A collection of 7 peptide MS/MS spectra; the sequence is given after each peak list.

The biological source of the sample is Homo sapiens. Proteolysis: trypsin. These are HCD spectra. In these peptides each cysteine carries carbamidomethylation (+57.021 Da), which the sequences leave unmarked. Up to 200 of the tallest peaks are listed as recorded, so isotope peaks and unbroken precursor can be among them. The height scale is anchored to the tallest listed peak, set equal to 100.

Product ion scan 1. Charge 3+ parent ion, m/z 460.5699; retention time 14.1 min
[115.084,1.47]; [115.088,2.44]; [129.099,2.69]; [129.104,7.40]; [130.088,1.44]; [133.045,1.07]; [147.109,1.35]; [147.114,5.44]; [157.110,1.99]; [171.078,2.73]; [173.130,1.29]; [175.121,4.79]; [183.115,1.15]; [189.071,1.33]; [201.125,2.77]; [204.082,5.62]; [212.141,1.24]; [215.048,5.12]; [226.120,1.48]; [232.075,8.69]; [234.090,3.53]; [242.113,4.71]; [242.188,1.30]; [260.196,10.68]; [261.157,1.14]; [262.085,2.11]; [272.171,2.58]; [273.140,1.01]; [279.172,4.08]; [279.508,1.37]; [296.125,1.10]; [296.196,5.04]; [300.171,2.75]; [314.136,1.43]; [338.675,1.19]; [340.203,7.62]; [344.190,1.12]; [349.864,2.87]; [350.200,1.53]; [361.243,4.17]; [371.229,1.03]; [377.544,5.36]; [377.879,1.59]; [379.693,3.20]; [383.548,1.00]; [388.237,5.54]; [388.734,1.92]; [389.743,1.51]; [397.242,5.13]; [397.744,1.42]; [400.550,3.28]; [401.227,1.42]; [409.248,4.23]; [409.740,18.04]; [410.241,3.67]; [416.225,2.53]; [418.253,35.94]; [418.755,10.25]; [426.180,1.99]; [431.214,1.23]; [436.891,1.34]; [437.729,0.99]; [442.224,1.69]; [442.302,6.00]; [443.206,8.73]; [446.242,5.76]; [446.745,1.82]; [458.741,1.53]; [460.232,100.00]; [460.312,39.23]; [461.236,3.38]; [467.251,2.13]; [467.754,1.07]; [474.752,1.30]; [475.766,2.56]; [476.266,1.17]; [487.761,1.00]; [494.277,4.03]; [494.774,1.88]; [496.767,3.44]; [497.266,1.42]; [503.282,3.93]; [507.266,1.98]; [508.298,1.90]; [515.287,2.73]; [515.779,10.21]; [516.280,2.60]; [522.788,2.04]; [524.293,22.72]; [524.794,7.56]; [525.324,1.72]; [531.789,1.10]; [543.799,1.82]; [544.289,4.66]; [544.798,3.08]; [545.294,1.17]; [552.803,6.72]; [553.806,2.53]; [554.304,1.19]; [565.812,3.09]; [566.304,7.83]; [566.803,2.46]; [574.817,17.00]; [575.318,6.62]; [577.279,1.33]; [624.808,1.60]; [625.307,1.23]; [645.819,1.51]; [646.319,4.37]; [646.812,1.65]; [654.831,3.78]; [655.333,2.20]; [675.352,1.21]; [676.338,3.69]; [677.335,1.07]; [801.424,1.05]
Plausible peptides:
1) ACTPDGPRPRPR (0.99)
Protein match: von Willebrand factor A domain-containing protein 1 (VWA1, Q6PCB0)
Species: Homo sapiens
Order not shown by the fragments: P7-R8, P9-R10
Annotated peaks: 175.121 (y1) | 272.171 (y2) | 525.324 (y4) | 389.743 (y6++) | 418.253 (y7++) | 475.766 (y8++) | 524.293 (y9++) | 349.864 (y9+++) | 574.817 (y10++) | 383.548 (y10+++) | 654.831 (y11++) | 436.891 (y11+++) | 232.075 (b2) | 508.298 (y4-NH3) | 409.740 (y7-NH3++) | 467.251 (y8-NH3++) | 515.287 (y9-H2O++) | 515.779 (y9-NH3++) | 565.812 (y10-H2O++) | 566.304 (y10-NH3++) | 646.319 (y11-NH3++) | 204.082 (a2) | 234.090 (int(CT-CO)) | 262.085 (int(CT)) | 296.125 (int(TPD-H2O)) | 314.136 (int(TPD)) | 350.200 (y9+++ isotope) | 410.241 (y7-NH3++ isotope) | 418.755 (y7++ isotope) | 467.754 (y8-NH3++ isotope) | 476.266 (y8++ isotope) | 516.280 (y9-NH3++ isotope) | 524.794 (y9++ isotope) | 566.803 (y10-NH3++ isotope) | 575.318 (y10++ isotope) | 655.333 (y11++ isotope)

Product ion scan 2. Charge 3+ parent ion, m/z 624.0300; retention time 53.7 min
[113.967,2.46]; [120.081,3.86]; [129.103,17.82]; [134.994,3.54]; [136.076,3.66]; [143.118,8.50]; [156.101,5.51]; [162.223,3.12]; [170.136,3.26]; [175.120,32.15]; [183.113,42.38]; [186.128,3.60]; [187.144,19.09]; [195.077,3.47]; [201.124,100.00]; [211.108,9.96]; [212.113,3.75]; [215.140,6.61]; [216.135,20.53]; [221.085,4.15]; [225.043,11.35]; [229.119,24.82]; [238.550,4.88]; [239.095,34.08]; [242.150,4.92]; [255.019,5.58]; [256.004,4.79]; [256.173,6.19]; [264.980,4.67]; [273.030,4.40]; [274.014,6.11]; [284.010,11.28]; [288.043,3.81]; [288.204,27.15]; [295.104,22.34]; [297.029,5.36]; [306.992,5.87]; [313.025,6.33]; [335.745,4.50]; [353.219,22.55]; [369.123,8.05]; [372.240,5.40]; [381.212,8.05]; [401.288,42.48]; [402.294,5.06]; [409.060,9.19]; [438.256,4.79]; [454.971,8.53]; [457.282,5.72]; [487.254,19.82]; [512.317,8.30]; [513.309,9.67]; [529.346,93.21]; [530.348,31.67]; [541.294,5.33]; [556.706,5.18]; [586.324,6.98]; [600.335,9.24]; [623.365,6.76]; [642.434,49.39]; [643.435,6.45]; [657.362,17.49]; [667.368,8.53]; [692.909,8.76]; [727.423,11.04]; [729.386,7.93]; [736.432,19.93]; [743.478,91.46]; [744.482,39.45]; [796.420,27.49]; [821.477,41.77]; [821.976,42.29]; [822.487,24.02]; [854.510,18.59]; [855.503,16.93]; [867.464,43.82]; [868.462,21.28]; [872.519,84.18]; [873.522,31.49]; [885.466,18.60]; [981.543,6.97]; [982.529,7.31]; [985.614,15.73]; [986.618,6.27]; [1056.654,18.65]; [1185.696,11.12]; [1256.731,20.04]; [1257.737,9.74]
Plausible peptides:
1) EVGISKAEALETLQIIR (0.90)
Protein match: DNA repair protein RAD51 homolog 3 (RAD51C, O43502)
Species: Homo sapiens
Order not shown by the fragments: E1-V2, G3-I4
Annotated peaks: 175.120 (y1) | 288.204 (y2) | 401.288 (y3) | 529.346 (y4) | 642.434 (y5) | 743.478 (y6) | 372.240 (y6++) | 872.519 (y7) | 985.614 (y8) | 1056.654 (y9) | 1185.696 (y10) | 1256.731 (y11) | 692.909 (y12++) | 736.432 (y13++) | 821.477 (y15++) | 229.119 (b2) | 885.466 (b9) | 512.317 (y4-NH3) | 854.510 (y7-H2O) | 855.503 (y7-NH3) | 727.423 (y13-H2O++) | 211.108 (b2-H2O) | 381.212 (b4-H2O) | 667.368 (b7-H2O) | 796.420 (b8-H2O) | 867.464 (b9-H2O) | 981.543 (b10-NH3) | 201.124 (a2) | 187.144 (int(TL-CO)) | 215.140 (int(TL)) | 216.135 (int(SK)) | 242.150 (int(LQ)) | 212.113 (b2-H2O isotope) | 402.294 (y3 isotope) | 530.348 (y4 isotope) | 643.435 (y5 isotope) | 744.482 (y6 isotope) | 821.976 (y15++ isotope) | 868.462 (b9-H2O isotope) | 873.522 (y7 isotope) | 986.618 (y8 isotope) | 1257.737 (y11 isotope)

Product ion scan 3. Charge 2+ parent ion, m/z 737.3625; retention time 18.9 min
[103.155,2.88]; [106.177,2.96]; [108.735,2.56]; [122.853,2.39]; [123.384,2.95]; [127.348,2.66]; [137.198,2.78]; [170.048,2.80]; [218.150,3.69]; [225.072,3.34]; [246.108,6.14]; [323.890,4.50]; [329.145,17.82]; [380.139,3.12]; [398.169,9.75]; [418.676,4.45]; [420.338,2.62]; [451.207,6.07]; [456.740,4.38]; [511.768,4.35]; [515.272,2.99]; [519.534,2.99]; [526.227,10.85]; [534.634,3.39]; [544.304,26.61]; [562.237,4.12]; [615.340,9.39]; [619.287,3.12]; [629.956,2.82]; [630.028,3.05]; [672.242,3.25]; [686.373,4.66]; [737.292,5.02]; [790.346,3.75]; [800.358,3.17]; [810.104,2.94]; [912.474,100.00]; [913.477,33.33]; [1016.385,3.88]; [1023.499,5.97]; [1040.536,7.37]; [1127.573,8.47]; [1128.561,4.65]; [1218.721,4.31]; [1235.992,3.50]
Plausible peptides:
1) SGTTSQPEAAPTQAK (0.99)
Protein match: Paladin (PALD1, Q9ULE6)
Species: Homo sapiens
Order not shown by the fragments: S1-T3, P7-E8, P11-Q13, A14-K15
Annotated peaks: 218.150 (y2) | 544.304 (y5) | 615.340 (y6) | 686.373 (y7) | 912.474 (y9) | 456.740 (y9++) | 1040.536 (y10) | 1127.573 (y11) | 246.108 (b3) | 562.237 (b6) | 1023.499 (y10-NH3) | 511.768 (y10-H2O++) | 329.145 (b4-H2O) | 913.477 (y9 isotope)

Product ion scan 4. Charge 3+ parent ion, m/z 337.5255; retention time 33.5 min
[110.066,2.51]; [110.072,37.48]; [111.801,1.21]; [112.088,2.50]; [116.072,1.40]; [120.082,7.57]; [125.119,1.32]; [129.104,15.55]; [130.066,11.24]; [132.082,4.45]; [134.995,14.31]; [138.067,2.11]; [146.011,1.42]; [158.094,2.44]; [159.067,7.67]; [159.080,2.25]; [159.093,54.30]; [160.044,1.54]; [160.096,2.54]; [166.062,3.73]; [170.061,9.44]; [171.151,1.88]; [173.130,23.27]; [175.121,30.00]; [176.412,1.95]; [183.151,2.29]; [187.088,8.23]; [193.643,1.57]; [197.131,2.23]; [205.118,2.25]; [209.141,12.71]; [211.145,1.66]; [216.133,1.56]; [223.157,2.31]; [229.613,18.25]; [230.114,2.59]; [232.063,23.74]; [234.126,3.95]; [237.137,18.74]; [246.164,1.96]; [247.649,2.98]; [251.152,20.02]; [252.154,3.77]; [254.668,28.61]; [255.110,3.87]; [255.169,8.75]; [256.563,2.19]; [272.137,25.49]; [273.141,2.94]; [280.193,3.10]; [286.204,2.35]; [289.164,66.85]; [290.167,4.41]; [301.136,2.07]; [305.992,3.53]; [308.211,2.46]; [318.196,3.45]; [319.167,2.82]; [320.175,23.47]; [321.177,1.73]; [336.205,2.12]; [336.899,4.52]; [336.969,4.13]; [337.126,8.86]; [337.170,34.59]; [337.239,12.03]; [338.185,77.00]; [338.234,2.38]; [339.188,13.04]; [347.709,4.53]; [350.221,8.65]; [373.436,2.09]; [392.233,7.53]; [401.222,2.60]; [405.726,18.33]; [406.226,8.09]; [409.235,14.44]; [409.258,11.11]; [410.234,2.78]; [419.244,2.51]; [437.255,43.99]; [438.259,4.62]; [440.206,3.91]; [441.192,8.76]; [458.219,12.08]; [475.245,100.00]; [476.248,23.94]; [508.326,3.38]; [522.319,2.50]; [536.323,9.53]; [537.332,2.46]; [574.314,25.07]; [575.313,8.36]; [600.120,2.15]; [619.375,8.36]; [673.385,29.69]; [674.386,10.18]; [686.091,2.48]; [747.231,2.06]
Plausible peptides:
1) SLHVVWNR (0.99)
Protein match: Cyclin-dependent kinase 15 (CDK15, Q96Q40)
Species: Homo sapiens
Order not shown by the fragments: S1-L2
Annotated peaks: 175.121 (y1) | 289.164 (y2) | 475.245 (y3) | 574.314 (y4) | 673.385 (y5) | 405.726 (y6++) | 437.255 (b4) | 536.323 (b5) | 158.094 (y1-NH3) | 272.137 (y2-NH3) | 458.219 (y3-NH3) | 229.613 (y3-NH3++) | 320.175 (b3-H2O) | 419.244 (b4-H2O) | 173.130 (a2) | 409.258 (a4) | 508.326 (a5) | 209.141 (int(HV-CO)) | 223.157 (int(LH-CO)) | 237.137 (int(HV)) | 251.152 (int(LH)) | 336.205 (int(HVV)) | 350.221 (int(LHV)) | 110.072 (immonium H) | 112.088 (immonium R-NH3) | 159.093 (immonium W) | 160.096 (immonium W isotope) | 230.114 (y3-NH3++ isotope) | 252.154 (int(LH) isotope) | 273.141 (y2-NH3 isotope) | 290.167 (y2 isotope) | 321.177 (b3-H2O isotope) | 406.226 (y6++ isotope) | 438.259 (b4 isotope) | 476.248 (y3 isotope) | 575.313 (y4 isotope) | 674.386 (y5 isotope)

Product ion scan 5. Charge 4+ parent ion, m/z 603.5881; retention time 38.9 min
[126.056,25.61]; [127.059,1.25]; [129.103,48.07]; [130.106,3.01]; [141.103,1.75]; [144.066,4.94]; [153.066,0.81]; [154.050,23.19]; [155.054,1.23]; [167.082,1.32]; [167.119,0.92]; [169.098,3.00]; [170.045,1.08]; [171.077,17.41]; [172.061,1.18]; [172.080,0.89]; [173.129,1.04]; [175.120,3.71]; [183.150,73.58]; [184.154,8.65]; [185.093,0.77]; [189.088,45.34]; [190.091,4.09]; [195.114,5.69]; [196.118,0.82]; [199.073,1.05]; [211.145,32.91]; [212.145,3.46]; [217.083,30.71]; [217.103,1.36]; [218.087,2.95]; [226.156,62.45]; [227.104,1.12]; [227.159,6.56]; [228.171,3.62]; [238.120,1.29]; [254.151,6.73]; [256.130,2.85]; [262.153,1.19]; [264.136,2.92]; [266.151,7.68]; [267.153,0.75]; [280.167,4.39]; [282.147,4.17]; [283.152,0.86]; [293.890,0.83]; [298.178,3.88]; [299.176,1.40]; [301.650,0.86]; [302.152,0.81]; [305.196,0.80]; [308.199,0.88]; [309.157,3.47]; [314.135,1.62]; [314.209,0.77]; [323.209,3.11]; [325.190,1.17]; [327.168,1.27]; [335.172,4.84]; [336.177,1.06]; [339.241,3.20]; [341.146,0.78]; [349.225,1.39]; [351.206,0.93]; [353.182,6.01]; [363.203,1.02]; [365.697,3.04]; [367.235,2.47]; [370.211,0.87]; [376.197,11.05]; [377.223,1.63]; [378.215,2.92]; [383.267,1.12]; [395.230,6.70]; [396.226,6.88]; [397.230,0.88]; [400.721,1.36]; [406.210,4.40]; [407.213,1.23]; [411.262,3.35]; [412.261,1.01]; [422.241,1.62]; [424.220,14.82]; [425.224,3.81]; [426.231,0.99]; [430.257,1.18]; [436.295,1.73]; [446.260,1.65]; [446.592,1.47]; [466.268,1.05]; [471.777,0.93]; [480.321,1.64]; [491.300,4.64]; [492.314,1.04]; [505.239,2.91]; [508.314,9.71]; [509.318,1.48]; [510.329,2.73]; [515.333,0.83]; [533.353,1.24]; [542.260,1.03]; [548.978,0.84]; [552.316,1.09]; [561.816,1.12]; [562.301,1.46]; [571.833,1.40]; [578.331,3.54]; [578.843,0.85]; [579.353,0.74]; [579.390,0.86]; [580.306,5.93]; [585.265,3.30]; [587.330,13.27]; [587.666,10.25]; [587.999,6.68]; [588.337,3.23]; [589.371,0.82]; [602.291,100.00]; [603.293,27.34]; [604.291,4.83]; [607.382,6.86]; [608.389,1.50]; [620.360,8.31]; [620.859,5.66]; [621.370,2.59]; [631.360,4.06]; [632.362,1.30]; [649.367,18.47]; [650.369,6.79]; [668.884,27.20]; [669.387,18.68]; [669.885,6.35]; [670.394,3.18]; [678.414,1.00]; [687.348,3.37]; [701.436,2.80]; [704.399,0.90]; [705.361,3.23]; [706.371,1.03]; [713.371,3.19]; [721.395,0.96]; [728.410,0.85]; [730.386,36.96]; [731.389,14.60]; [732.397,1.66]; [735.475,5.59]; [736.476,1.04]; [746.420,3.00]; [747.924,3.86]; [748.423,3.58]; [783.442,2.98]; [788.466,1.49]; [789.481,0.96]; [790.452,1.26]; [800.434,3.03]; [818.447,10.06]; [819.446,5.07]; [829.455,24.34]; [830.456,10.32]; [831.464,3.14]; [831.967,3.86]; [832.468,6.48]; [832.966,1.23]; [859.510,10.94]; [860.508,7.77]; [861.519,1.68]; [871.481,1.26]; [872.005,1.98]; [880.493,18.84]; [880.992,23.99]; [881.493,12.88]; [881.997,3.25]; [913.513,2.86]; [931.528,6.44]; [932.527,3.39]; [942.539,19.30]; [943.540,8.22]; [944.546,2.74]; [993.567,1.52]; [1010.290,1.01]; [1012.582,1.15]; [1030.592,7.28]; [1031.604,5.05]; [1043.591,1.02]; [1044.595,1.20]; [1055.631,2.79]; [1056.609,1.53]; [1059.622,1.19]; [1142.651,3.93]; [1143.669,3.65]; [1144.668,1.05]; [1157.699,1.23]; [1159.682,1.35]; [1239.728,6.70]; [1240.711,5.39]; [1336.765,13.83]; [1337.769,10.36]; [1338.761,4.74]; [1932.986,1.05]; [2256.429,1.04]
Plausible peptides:
1) SEPLPKPPASAPPSILVKPENSR (0.99)
Protein match: E3 ubiquitin-protein ligase SH3RF2 (SH3RF2, Q8TEC5)
Species: Homo sapiens
Order not shown by the fragments: S1-E2, L4-K6
Annotated peaks: 175.120 (y1) | 262.153 (y2) | 376.197 (y3) | 505.239 (y4) | 301.650 (y5++) | 730.386 (y6) | 365.697 (y6++) | 829.455 (y7) | 942.539 (y8) | 471.777 (y8++) | 1055.631 (y9) | 1142.651 (y10) | 571.833 (y10++) | 620.360 (y11++) | 1336.765 (y12) | 668.884 (y12++) | 446.260 (y12+++) | 704.399 (y13++) | 747.924 (y14++) | 783.442 (y15++) | 831.967 (y16++) | 880.493 (y17++) | 587.330 (y17+++) | 217.083 (b2) | 314.135 (b3) | 746.420 (b22+++) | 585.265 (y5-NH3) | 871.481 (y17-H2O++) | 199.073 (b2-H2O) | 189.088 (a2) | 238.120 (int(PAS-H2O)) | 256.130 (int(PAS)) | 264.136 (int(PPS-H2O)) | 266.151 (int(PPA)) | 280.167 (int(PSI-H2O)) | 282.147 (int(PPS)) | 298.178 (int(PSI)) | 308.199 (int(PLP)) | 314.209 (int(SIL)) | 323.209 (int(PKP)) | 327.168 (int(PASA)) | 339.241 (int(LPK)) | 341.146 (int(PEN)) | 353.182 (int(PPAS)) | 395.230 (int(PPSI)) | 411.262 (int(PSIL)) | 424.220 (int(PPASA)) | 436.295 (int(PLPK)) | 491.300 (int(PKPPA)) | 508.314 (int(PPSIL)) | 510.329 (int(PSILV)) | 578.331 (int(PKPPAS)) | 607.382 (int(PPSILV)) | 190.091 (a2 isotope) | 218.087 (b2 isotope) | 267.153 (int(PPA) isotope) | 283.152 (int(PPS) isotope) | 412.261 (int(PSIL) isotope) | 425.224 (int(PPASA) isotope) | 426.231 (int(PPASA) 2nd isotope) | 446.592 (y12+++ isotope) | 509.318 (int(PPSIL) isotope) | 587.666 (y17+++ isotope) | 587.999 (y17+++ 2nd isotope) | 588.337 (y17+++ 3rd isotope) | 608.389 (int(PPSILV) isotope) | 620.859 (y11++ isotope) | 669.387 (y12++ isotope) | 669.885 (y12++ 2nd isotope) | 731.389 (y6 isotope) | 732.397 (y6 2nd isotope) | 748.423 (y14++ isotope) | 830.456 (y7 isotope) | 831.464 (y7 2nd isotope) | 832.468 (y16++ isotope) | 832.966 (y16++ 2nd isotope) | 880.992 (y17++ isotope) | 881.493 (y17++ 2nd isotope) | 881.997 (y17++ 3rd isotope) | 943.540 (y8 isotope) | 944.546 (y8 2nd isotope) | 1337.769 (y12 isotope)

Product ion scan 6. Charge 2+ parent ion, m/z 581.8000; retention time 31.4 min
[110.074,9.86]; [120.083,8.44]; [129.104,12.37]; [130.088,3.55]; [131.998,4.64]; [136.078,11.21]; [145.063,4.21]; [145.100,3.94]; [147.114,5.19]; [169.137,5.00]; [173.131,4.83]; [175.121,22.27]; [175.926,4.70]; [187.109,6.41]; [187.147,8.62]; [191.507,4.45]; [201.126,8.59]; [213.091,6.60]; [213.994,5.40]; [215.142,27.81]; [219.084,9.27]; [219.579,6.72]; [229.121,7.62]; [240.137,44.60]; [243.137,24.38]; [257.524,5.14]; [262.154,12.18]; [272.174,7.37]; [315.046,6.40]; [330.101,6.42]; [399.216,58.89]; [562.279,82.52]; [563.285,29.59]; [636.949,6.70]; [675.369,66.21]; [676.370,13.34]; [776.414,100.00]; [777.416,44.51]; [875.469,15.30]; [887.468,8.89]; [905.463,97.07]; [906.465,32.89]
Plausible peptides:
1) GSLETLYHSR (0.99)
Protein match: SLAM family member 8 (SLAMF8, Q9P0V8)
Species: Homo sapiens
Order not shown by the fragments: G1-S2
Annotated peaks: 175.121 (y1) | 262.154 (y2) | 399.216 (y3) | 562.279 (y4) | 675.369 (y5) | 776.414 (y6) | 905.463 (y7) | 145.063 (b2) | 240.137 (b3-H2O) | 173.131 (int(SL-CO)) | 187.147 (int(TL-CO)) | 201.126 (int(SL)) | 215.142 (int(TL)) | 243.137 (int(LE)) | 110.074 (immonium H) | 136.078 (immonium Y) | 563.285 (y4 isotope) | 676.370 (y5 isotope) | 777.416 (y6 isotope) | 906.465 (y7 isotope)

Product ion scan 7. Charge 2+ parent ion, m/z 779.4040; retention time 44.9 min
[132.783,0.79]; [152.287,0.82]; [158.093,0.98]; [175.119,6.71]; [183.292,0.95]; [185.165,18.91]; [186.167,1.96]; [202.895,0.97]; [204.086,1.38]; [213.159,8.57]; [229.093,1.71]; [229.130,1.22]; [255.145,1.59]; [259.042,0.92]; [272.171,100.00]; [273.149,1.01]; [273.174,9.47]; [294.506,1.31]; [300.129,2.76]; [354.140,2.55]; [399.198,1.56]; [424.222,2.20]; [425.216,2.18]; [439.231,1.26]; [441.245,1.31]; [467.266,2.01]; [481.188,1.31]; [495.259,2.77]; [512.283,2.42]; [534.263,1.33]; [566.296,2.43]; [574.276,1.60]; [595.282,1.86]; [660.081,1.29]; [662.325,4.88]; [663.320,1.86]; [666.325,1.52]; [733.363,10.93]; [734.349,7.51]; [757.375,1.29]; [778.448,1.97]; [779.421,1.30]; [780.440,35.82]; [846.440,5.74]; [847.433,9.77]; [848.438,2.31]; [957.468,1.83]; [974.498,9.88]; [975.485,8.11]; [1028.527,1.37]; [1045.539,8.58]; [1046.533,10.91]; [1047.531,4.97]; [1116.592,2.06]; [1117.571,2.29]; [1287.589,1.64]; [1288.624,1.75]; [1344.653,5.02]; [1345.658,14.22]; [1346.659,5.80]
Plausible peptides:
1) IVGGNAAQ[Deamidated]LAQFDPR (0.95)
Protein match: Glycerol-3-phosphate dehydrogenase [NAD(+)], cytoplasmic (GPD1, P21695)
Species: Homo sapiens
Order not shown by the fragments: I1-V2, G4-N5, F12-D13
Annotated peaks: 175.119 (y1) | 272.171 (y2) | 534.263 (y4) | 662.325 (y5) | 733.363 (y6) | 846.440 (y7) | 975.485 (y8) | 1046.533 (y9) | 1117.571 (y10) | 1288.624 (y12) | 1345.658 (y13) | 213.159 (b2) | 441.245 (b5) | 512.283 (b6) | 158.093 (y1-NH3) | 255.145 (y2-NH3) | 957.468 (y8-H2O) | 1028.527 (y9-H2O) | 424.222 (b5-NH3) | 495.259 (b6-NH3) | 566.296 (b7-NH3) | 185.165 (a2) | 229.093 (int(GGN)) | 300.129 (int(GGNA)) | 186.167 (a2 isotope) | 273.174 (y2 isotope) | 1047.531 (y9 isotope) | 1346.659 (y13 isotope)